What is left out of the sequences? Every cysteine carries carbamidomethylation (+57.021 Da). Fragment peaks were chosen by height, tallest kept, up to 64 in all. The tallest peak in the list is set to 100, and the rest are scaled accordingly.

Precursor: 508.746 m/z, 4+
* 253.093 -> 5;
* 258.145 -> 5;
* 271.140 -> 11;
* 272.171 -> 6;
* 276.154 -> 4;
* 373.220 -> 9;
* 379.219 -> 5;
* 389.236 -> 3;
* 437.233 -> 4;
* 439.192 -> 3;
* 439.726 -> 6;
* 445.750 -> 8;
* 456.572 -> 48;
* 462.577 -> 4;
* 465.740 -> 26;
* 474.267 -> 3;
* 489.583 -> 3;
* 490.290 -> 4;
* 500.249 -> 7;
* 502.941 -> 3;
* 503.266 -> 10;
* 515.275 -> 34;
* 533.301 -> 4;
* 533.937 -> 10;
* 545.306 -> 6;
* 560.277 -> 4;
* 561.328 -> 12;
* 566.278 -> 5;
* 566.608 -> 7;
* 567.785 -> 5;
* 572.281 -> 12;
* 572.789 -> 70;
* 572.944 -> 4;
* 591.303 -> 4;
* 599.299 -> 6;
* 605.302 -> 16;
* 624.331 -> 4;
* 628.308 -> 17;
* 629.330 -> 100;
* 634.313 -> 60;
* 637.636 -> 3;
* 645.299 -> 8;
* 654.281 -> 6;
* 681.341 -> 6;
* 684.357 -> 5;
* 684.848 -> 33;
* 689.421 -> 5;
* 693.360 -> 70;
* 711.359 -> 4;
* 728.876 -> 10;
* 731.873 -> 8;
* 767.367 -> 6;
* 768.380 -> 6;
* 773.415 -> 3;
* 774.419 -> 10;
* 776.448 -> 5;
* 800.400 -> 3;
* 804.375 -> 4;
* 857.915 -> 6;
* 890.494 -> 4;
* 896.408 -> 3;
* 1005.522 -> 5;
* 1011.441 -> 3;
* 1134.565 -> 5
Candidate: MSVDHTNIEDNSKATLEK
Estimated probability: 99%
Modified residues: none
Molecular formula: C83H138N24O33S
Monoisotopic mass: 2030.9579 Da
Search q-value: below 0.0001
Source protein: Lipoprotein (MXAN_4184, Q1D4R4)
Position in protein: 138-155
Species: Myxococcus xanthus
Precursor neutral mass: 2030.955 Da
Residues the ladder does not order: E17-K18
Ions assigned: y2-18 258.145, y2 276.154, y3 389.236, y8-17(2+) 437.233, int(SVDH) 439.192, y8(2+) 445.750, y4 490.290, y9(2+) 503.266, y14(3+) 533.937, y5 561.328, y10(2+) 567.785, y15(3+) 572.281, y16(3+) 605.302, y11(2+) 624.331, y17(3+) 634.313, y12(2+) 681.341, y6 689.421, y13(2+) 731.873, y7 776.448, y14(2+) 800.400, y15(2+) 857.915, y8 890.494, y9 1005.522, y10 1134.565

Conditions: In terms of species, the sample is from Myxococcus xanthus DK 1622. Sample conditions: strain: DK1622 background; material: cells. The enzyme used for digestion was trypsin. The fragmentation method was HCD, and the measurements were made on Orbitrap Exploris 480.